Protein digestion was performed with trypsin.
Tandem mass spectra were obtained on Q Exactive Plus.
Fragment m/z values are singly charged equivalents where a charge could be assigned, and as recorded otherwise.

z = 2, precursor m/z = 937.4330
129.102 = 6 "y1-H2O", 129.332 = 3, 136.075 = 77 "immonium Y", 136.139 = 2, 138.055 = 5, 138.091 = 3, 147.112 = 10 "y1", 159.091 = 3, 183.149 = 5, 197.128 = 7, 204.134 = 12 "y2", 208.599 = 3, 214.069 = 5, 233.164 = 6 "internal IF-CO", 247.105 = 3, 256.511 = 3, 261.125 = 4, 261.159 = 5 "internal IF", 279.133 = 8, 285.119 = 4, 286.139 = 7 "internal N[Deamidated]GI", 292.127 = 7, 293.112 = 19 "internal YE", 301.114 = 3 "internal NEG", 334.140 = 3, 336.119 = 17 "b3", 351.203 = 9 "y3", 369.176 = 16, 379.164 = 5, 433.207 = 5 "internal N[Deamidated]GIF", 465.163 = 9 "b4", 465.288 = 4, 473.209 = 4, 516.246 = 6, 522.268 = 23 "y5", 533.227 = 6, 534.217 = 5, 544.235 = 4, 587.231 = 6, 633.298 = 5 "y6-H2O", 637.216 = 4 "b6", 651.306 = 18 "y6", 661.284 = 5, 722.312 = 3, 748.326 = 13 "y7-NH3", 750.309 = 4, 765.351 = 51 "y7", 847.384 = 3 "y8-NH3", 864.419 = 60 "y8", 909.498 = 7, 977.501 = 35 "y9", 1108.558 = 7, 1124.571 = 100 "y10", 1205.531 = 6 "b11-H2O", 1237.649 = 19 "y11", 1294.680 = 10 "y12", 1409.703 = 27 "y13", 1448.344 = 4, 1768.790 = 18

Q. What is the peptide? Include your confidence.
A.
1) GDYEN[Deamidated]GIFIVNEGNFGK, probability 0.99

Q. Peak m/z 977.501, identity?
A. The peak at m/z 977.501 comes from y9, that is, the last 9 residues (IVNEGNFGK), charge 1+.

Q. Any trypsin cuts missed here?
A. It has none.